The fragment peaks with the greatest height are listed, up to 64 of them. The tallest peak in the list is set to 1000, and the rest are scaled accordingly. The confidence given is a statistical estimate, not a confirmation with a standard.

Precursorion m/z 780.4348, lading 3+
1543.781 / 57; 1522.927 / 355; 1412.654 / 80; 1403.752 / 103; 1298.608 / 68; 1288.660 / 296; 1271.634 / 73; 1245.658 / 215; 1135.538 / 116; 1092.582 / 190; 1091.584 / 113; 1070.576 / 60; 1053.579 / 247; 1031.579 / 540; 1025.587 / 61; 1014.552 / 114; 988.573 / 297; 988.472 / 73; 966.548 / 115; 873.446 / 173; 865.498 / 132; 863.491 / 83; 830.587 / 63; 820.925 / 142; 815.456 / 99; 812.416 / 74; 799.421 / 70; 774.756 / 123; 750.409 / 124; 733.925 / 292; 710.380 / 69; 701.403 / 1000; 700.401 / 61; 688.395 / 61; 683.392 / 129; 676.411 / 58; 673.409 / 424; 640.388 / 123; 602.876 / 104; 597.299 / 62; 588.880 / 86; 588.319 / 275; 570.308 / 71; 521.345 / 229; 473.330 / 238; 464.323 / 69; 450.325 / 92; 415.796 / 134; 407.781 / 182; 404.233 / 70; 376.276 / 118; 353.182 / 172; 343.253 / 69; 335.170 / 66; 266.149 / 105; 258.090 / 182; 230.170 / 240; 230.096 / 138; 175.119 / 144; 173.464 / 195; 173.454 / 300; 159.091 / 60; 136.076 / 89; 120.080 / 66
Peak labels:
120.080: imm. F
136.076: imm. Y
175.119: y1
230.170: intact tag
407.781: b3²⁺
464.323: b4²⁺
521.345: b5²⁺
597.299: y5
602.876: b6²⁺
676.411: b7²⁺
710.380: y6
733.925: b8²⁺
774.756: precursor-NH3³⁺
815.456: b9²⁺
863.491: b10-NH3²⁺
873.446: y7
988.472: y8
1135.538: y9
1298.608: y10
1412.654: y11
Interpretation: [+229.1629]-K[+229.1629]LNINYFDYLATSYR
Reliability: firm, 99%
Monoisotopic mass: 2338.2727 Da
Precursor error: +4.2 ppm
Share of listed intensity explained: 24%
Bonds covered: 9 of 14
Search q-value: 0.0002
Precursor neutral mass: 2338.283 Da

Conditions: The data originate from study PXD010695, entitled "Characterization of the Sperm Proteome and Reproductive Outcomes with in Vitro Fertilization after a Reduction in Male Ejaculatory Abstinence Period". The biological source of the sample is Homo sapiens. Sample conditions: material: sperm from semen; clinical group: normal. Protease: trypsin. Data were collected with HCD fragmentation on Orbitrap Fusion.